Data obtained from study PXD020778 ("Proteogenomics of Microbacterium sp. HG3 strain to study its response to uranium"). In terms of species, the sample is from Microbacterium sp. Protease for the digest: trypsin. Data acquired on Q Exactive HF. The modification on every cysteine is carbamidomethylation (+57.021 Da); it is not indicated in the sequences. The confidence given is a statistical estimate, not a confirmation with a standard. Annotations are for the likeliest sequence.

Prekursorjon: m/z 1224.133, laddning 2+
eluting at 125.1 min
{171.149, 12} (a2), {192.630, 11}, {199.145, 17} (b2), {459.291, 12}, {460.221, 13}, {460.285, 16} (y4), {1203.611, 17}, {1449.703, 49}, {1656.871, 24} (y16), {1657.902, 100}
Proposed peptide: VVMTGAMTPTEVMGALELGVDVVK 0.60